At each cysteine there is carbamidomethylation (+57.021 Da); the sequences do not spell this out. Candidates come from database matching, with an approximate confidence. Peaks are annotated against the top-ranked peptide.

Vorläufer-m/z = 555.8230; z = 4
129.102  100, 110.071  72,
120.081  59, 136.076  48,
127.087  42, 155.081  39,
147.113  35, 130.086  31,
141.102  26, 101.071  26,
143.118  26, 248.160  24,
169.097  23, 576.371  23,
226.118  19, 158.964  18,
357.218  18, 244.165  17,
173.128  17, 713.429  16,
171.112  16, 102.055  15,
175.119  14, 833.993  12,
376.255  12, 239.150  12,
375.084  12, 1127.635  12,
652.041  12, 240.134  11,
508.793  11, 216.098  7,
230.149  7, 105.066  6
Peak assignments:
m/z 147.113: y1 +K
m/z 248.160: y2 +T
m/z 376.255: y3 +K
m/z 576.371: y5 +SI
m/z 713.429: y6 +H
m/z 357.218: y6++
m/z 1127.635: y10
m/z 833.993: y15++
m/z 171.112: b2 +IG
m/z 129.102: y1-H2O
m/z 130.086: y1-NH3
m/z 230.149: y2-H2O
m/z 143.118: a2
m/z 226.118: internal-GPA
m/z 101.071: Imm-Q
m/z 102.055: Imm-E
m/z 110.071: Imm-H
Candidate: IGPASQGLQKITEALHSIKTK
Match confidence: 90%
Other candidates: n/a
Mods: none
Elemental formula: C98H170N28O30
Calculated monoisotopic mass: 2219.2638 Da
Precursor error: -0.4 ppm
Intensity explained: 55%
Cleavages seen: 8 of 20
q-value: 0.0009
From protein: Carbonic anhydrase 2 (Ca2, P27139)
Protein positions: 149-169
Stretches of unproven order: I1-G2, P3-Q6, G7-I11, T12-L15, S17-I18

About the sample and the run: The sample originates from Rattus norvegicus. Scent marks, urine or clitoral gland extracts diluted in 25 mM ammonium bicarbonate, in-solution trypsin digestion; nanoLC C18 (50 cm) 3-40% acetonitrile gradient, Q Exactive or Q Exactive HF, DDA top-10 HCD, label-free quantification. Conditions of this sample: method: nanoLC-MS/MS, data-dependent acquisition, label-free. Enzyme used for proteolysis: trypsin.